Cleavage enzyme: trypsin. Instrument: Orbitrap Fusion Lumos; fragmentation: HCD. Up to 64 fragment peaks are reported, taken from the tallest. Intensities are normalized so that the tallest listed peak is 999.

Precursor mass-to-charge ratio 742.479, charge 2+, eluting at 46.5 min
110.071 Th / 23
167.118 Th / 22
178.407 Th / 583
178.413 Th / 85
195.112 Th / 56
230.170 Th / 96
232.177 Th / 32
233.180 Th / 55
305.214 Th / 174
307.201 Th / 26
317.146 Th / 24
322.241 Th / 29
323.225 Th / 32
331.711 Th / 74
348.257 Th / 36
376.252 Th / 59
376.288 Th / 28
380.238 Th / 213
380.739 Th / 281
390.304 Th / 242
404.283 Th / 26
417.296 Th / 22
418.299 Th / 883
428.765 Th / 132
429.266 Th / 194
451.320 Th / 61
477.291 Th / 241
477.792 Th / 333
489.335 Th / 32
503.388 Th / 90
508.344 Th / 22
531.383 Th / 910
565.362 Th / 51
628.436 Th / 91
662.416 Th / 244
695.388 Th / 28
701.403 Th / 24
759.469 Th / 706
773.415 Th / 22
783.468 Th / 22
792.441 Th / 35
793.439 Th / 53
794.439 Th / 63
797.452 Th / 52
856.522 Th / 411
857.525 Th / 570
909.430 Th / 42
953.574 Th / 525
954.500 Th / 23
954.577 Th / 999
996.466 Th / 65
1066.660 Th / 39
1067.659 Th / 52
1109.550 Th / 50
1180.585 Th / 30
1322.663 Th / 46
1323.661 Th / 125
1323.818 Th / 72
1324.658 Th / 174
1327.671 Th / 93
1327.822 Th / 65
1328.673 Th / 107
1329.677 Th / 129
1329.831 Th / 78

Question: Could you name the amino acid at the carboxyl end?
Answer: The residue is lysine (K).

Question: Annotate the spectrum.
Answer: 451.32 [y1 +K[+304.2071]], 508.34 [y2 +G], 565.36 [y3 +G], 662.42 [y4 +P], 331.71 [y4++], 759.47 [y5 +P], 380.24 [y5++], 856.52 [y6 +P], 428.77 [y6++], 953.57 [y7 +P], 477.29 [y7++], 1066.66 [y8 +L], 418.30 [b1 +[+304.2071]-L], 531.38 [b2 +L], 628.44 [b3 +P], 390.30 [a1], 503.39 [a2], 167.12 [PP-CO internal], 195.11 [PP internal], 305.21 [intact tag], 1067.66 [y8 13C]

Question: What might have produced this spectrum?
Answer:
1) [+304.2071]-LLPPPPGGK[+304.2071] [99%]

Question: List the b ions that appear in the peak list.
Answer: b1, b2 and b3.

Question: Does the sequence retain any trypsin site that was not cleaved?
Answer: Count: 0.